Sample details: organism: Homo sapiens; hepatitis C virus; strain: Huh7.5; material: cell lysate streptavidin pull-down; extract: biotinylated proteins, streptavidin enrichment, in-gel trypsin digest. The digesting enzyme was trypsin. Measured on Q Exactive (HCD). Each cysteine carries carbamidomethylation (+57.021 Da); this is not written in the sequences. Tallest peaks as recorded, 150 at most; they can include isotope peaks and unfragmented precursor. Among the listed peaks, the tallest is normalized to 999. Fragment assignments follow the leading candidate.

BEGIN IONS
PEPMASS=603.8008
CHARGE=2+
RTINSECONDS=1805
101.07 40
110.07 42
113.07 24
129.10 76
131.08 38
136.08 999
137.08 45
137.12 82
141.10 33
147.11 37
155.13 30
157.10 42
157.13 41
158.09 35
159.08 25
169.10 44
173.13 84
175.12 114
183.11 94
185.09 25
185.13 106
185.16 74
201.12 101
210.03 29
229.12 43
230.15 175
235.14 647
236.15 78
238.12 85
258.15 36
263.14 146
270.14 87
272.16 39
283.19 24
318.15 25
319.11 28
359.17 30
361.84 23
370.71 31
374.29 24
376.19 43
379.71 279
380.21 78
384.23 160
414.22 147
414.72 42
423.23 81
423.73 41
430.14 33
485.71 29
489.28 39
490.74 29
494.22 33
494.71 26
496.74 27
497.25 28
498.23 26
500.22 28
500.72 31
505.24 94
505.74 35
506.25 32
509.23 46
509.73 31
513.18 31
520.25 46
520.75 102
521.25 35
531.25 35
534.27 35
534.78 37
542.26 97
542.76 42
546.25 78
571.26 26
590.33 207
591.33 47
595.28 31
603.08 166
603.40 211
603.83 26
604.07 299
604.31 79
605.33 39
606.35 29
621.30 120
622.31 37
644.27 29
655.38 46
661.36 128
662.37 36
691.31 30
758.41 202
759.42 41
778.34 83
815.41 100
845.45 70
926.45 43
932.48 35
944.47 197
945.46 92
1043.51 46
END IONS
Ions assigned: 101.07 is Imm-Q, 136.08 is Imm-Y, 137.08 is Imm-Y isotope, 137.12 is y1-H2O, 155.13 is y1, 235.14 is a2, 236.15 is a2 isotope, 263.14 is b2, 272.16 is int(SAL), 283.19 is y2, 319.11 is int(CSA), 384.23 is y3, 595.28 is precursor-NH3++, 655.38 is y6, 815.41 is y7, 926.45 is y8-H2O, 944.47 is y8, 1043.51 is y9
Candidates, best first:
1) YVECSALTQK[Label:13C(6)15N(2)] (prob. 90%)
Calculated monoisotopic mass: 1205.5842 Da; Precursor mass error: +2.4 ppm; Explained intensity: 34%; Backbone bonds with an ion: 7 of 9; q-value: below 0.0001; Residues whose order the peaks leave open: S5-L7